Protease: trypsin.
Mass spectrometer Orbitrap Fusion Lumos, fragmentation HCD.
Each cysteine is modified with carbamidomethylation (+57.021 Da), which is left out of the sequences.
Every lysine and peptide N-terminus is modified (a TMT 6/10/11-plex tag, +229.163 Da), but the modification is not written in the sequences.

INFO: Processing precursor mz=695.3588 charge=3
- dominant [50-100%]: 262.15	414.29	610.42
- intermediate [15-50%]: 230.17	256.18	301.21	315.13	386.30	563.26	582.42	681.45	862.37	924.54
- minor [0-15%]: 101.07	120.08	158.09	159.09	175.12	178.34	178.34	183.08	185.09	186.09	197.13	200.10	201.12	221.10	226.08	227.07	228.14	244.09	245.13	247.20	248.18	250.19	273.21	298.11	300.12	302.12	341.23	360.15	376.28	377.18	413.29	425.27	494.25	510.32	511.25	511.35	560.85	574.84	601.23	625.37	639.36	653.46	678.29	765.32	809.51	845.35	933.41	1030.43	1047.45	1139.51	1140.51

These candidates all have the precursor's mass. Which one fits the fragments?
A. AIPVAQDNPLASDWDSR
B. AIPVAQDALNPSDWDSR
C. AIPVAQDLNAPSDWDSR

Option C. Count of matched b and y ions: 13 for A, 14 for B and 16 for C.

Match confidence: 0.99
Interpreted peaks: y(1) = 175.12, y(2) = 262.15, y(3) = 377.18, y(4) = 563.26, y(5) = 678.29, y(6) = 765.32, y(7) = 862.37, y(8) = 933.41, y(9) = 1047.45, b(1) = 301.21, b(2) = 414.29, b(3) = 511.35, b(4) = 610.42, b(5) = 681.45, b(6) = 809.51, b(7) = 924.54, y(1)-17 = 158.09, y(2)-17 = 245.13, y(3)-17 = 360.15, y(7)-17 = 845.35, y(9)-17 = 1030.43, a(1) = 273.21, a(2) = 386.30, a(4) = 582.42, a(5) = 653.46, int PS = 185.09, int NA = 186.09, int PV = 197.13, int AQ = 200.10, int LN = 228.14, int QD = 244.09, int PSD = 300.12, int DW = 302.12, int AQD = 315.13, int PVAQD = 511.25, int PSDWD = 601.23, imm Q = 101.07, imm W = 159.09, intact tag = 230.17